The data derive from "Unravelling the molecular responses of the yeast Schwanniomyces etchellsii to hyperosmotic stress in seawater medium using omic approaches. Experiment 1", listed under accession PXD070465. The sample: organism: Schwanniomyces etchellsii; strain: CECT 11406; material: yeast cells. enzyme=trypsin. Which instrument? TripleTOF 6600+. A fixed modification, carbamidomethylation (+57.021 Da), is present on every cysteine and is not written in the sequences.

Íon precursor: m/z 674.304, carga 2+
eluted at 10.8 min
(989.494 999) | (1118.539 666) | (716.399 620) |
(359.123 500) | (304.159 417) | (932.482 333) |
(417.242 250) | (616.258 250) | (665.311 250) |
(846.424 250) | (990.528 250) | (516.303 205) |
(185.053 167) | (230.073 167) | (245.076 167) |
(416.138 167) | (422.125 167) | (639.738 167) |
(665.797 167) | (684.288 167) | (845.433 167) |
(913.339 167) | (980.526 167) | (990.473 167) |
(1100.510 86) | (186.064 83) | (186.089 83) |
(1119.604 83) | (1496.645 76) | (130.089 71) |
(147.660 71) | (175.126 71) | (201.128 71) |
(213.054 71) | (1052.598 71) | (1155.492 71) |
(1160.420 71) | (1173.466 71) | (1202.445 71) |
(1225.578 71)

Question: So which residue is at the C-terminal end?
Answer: R (arginine).

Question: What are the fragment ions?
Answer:
- 304.159: y2
- 417.242: y3
- 716.399: y6
- 845.433: y7
- 932.482: y8
- 989.494: y9
- 1118.539: y10
- 230.073: b2
- 359.123: b3
- 416.138: b4
- 1100.510: y10-18
- 213.054: b2-17
- 913.339: b9-18
- 1155.492: b11-18
- 665.311: precursor-18^2
- 665.797: precursor-17^2
- 245.076: internal DE

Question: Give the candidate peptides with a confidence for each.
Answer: {"NDEGSEAEVIER": "very strong, 99%"}

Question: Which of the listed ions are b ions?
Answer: b2, b3 and b4.

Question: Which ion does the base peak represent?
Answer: The ion observed at m/z 989.494 is y9. It represents the last 9 residues (GSEAEVIER), charge 1+.

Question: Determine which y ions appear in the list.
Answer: y2, y3, y6, y7, y8, y9 and y10.